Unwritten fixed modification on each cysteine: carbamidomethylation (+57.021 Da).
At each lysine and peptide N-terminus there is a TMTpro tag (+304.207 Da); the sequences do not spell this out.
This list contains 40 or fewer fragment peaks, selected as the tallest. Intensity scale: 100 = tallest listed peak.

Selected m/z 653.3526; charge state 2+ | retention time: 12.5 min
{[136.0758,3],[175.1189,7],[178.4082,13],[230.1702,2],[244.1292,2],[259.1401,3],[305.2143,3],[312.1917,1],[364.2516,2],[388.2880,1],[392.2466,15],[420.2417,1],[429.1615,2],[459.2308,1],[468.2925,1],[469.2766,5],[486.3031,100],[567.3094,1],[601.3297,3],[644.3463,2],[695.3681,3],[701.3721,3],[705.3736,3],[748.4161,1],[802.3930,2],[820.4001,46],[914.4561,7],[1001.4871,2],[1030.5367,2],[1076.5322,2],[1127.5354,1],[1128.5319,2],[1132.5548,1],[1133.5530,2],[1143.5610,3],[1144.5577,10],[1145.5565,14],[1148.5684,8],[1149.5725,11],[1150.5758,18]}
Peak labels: y1 = 175.1189 | y4 = 486.3031 | y5 = 601.3297 | y8 = 914.4561 | b1 = 392.2466 | b4 = 705.3736 | b5 = 820.4001 | b7 = 1030.5367 | y2-NH3 = 259.1401 | y4-H2O = 468.2925 | y4-NH3 = 469.2766 | b5-H2O = 802.3930 | a1 = 364.2516 | prec-H2O(2+) = 644.3463 | int PLT = 312.1917 | int PSED = 429.1615 | whole tag = 305.2143
ID: SPSEDPLTR - 0.99
Formula: C49[13C]7H93N13[15N]2O20
Precursor error: +0.7 ppm
Share of listed intensity explained: 66%
Cleavages seen: 5 of 8
Source protein: Melanoma-associated antigen B2 (MAGEB2, O15479)
Organism: Homo sapiens
Observed mass: 1304.691 Da
Order not shown by the fragments: P2-E4, P6-L7

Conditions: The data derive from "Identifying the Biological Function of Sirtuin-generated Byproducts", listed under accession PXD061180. Sample origin: Homo sapiens. Recorded for this sample: strain: HCT116; material: cell lysate; extract: soluble fraction after 48-58 °C heat gradient; multiplexed treatments: water control, O-acetyl-ADP-ribose, ADP-ribose, nicotinamide, NAD, AMP (1 mM each). Digested with trypsin. The measurements used Orbitrap Fusion Lumos as the mass spectrometer and HCD for fragmentation.